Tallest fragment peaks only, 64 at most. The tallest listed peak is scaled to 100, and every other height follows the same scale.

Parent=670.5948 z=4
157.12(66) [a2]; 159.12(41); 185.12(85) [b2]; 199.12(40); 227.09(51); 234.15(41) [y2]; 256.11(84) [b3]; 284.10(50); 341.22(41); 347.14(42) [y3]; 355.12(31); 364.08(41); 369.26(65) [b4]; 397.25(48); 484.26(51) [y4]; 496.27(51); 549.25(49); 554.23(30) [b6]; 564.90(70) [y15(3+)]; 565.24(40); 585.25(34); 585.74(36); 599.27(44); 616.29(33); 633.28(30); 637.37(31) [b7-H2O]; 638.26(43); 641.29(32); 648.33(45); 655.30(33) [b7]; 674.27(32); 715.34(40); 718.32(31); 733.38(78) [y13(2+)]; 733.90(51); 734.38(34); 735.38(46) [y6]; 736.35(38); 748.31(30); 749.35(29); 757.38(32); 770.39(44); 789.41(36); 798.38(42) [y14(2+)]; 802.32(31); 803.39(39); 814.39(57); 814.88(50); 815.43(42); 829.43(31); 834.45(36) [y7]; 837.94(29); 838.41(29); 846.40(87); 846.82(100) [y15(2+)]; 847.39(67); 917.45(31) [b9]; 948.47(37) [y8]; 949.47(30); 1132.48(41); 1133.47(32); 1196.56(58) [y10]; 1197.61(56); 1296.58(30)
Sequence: IAAIGQTFDAPEGLVTM(+15.99)NVNHHISK - confident, 99%
PTMs: oxidation on M17; Elemental formula: C117H187N33O37S; Theoretical neutral mass: 2678.3486 Da; Mass error: +0.5 ppm; Bond coverage: 16 of 24; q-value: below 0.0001; Observed mass: 2678.350 Da; Stretches of unproven order: I1-A2, G5-Q6, F8-D9, G13-V15, T16-M17, N20-H21, S24-K25

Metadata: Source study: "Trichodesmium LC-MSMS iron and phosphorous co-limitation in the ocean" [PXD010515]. The sample was obtained from Trichodesmium erythraeum IMS101. Sample conditions: strain: IMS101. Enzyme used for proteolysis: trypsin. Tandem mass spectra were obtained on Orbitrap Fusion. Fragments were measured at unit resolution, so match them within 0.5 m/z.